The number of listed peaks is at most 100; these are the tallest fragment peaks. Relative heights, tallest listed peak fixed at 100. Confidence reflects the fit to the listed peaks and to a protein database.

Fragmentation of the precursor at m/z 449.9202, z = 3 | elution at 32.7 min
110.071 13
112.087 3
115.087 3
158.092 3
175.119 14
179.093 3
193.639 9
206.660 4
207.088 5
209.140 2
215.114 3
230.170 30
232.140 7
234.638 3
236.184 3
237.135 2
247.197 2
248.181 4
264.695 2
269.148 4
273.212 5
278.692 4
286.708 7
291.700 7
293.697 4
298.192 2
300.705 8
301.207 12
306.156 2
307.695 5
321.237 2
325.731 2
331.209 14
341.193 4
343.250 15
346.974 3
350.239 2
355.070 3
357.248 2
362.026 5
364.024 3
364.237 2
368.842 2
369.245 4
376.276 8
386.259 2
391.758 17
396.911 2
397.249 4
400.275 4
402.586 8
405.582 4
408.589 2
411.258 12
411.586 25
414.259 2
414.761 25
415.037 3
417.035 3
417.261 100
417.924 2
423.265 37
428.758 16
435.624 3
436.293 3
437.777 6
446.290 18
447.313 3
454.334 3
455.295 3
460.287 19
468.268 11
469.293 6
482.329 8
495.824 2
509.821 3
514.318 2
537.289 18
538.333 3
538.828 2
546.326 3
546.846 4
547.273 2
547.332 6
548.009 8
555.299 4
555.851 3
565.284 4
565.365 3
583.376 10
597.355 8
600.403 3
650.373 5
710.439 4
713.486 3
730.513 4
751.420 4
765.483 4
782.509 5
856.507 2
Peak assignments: 175.12 y1 +R | 232.14 y2 +G | 331.21 y3 +V | 468.27 y4 +H | 234.64 y4^2 | 193.64 b1^2 +(+229.16)-R | 600.40 b3 +IT | 300.71 b3^2 | 713.49 b4 +I | 357.25 b4^2 | 158.09 y1-17 | 215.11 y2-17 | 537.29 y5-98 | 269.15 y5-98^2 | 650.37 y6-98 | 751.42 y7-98 | 482.33 b2-17 | 583.38 b3-17 | 291.70 b3-18^2 | 782.51 b5-98 | 391.76 b5-98^2 | 460.29 b6-98^2 | 509.82 b7-98^2 | 538.33 b8-98^2 | 417.26 p-98^3 | 209.14 int. HV-28 | 237.14 int. HV | 110.07 immonium H | 112.09 immonium R-17 | 230.17 cleaved tag
Candidate peptides:
1. (+229.16)-RITIS(+79.97)HVGR: very strong
Modifications: a TMT 6/10/11-plex tag on the N-terminus and phosphorylation on S5
Molecular formula: C52[13C]4H100N18[15N]O17P
Species: Mus musculus
Measured neutral mass: 1346.739 Da
Stretches of unproven order: I2-T3

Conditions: Source organism: Mus musculus. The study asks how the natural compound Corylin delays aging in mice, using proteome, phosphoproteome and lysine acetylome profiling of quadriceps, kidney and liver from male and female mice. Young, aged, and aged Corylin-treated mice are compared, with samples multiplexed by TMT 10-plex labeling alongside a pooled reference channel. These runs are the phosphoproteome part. The sample: strain: C57BL/6J; material: quadriceps muscle; extract: TiO2 phosphopeptide enrichment (acetyl-lysine flow-through); sex: male; mixed groups: young, aged, aged + Corylin, pooled reference. The proteins had been digested by trypsin. MS used: Orbitrap Fusion Lumos.